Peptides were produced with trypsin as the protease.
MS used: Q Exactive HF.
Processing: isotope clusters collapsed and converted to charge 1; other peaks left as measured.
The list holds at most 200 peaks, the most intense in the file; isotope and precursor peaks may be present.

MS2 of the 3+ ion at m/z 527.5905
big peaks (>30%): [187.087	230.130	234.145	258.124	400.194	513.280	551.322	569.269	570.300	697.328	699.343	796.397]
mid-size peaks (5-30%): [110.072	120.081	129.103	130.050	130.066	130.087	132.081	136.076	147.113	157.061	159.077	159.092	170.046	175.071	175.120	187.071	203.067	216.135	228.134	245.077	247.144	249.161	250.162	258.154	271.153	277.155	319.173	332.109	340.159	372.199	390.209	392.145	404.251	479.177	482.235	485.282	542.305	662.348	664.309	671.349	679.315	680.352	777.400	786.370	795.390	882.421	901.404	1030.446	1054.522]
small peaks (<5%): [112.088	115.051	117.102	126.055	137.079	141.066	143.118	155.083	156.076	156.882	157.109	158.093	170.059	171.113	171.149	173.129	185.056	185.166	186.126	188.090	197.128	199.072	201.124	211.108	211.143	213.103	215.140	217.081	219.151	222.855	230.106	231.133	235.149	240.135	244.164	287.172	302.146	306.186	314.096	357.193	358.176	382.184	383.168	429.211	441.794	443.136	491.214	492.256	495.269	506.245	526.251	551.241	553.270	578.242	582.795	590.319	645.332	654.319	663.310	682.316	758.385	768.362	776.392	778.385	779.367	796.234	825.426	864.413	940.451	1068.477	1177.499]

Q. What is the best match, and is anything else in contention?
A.
1. RNELGESDEFVASK (0.99)

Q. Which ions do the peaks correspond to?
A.
m/z 147.113: y1
m/z 234.145: y2
m/z 404.251: y4
m/z 551.322: y5
m/z 795.390: y7
m/z 882.421: y8
m/z 1068.477: y10
m/z 271.153: b2
m/z 400.194: b3
m/z 513.280: b4
m/z 570.300: b5
m/z 699.343: b6
m/z 786.370: b7
m/z 901.404: b8
m/z 1030.446: b9
m/z 129.103: y1-H2O
m/z 130.087: y1-NH3
m/z 216.135: y2-H2O
m/z 287.172: y3-H2O
m/z 662.348: y6-H2O
m/z 864.413: y8-H2O
m/z 382.184: b3-H2O
m/z 383.168: b3-NH3
m/z 495.269: b4-H2O
m/z 553.270: b5-NH3
m/z 682.316: b6-NH3
m/z 768.362: b7-H2O
m/z 372.199: a3
m/z 485.282: a4
m/z 542.305: a5
m/z 671.349: a6
m/z 758.385: a7
m/z 141.066: int(AS-H2O)
m/z 143.118: int(LG-CO)
m/z 159.077: int(AS)
m/z 171.113: int(LG)
m/z 175.071: int(SD-CO)
m/z 185.056: int(SD-H2O)
m/z 187.071: int(GE)
m/z 199.072: int(ES-H2O)
m/z 203.067: int(SD)
m/z 217.081: int(ES)
m/z 219.151: int(FV-CO)
m/z 245.077: int(DE)
m/z 247.144: int(FV)
m/z 314.096: int(ESD-H2O)
m/z 332.109: int(ESD)
m/z 392.145: int(DEF)
m/z 479.177: int(SDEF)
m/z 491.214: int(DEFV)
m/z 112.088: immonium R-NH3
m/z 120.081: immonium F
m/z 235.149: y2 isotope

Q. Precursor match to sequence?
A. The theoretical m/z is 527.5899, which gives an error of +1.2 ppm.

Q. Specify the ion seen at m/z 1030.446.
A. The signal at m/z 1030.446 is annotated b9: the first 9 residues (RNELGESDE), charge 1+.

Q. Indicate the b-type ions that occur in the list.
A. b2, b3, b4, b5, b6, b7, b8 and b9.

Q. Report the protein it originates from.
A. Triosephosphate isomerase (SMACR_02004, A0A8S8ZJU5), residues 99 to 112.